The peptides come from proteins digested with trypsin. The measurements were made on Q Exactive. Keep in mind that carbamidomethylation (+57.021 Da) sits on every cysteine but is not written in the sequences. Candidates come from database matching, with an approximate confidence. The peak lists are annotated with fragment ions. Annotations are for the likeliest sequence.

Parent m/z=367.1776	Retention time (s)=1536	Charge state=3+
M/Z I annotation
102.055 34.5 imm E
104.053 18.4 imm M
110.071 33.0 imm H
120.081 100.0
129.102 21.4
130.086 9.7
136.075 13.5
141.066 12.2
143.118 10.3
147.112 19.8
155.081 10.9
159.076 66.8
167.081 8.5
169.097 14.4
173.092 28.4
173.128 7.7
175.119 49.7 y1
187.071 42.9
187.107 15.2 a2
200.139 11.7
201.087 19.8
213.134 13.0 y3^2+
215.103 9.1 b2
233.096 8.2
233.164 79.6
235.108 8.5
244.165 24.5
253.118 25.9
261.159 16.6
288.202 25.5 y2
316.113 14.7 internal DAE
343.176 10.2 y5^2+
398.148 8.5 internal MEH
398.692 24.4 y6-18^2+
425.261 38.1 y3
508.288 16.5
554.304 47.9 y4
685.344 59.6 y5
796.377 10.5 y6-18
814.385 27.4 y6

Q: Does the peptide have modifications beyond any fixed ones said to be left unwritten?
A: No reportable modification.

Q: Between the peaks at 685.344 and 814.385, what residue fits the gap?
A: Gap 129.041: glutamate (E), residue mass 129.043.

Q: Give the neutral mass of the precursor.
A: 1098.511 Da, which is the difference m/z − 1.00728 multiplied by 3.

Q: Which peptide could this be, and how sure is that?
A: VDAEMEHLR
How sure: 99%
Alternatives: nothing close

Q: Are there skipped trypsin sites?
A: Count: 0.

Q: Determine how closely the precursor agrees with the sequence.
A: Calc. m/z 367.1782, error -1.7 ppm.

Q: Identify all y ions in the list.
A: y1, y2, y3, y4, y5 and y6.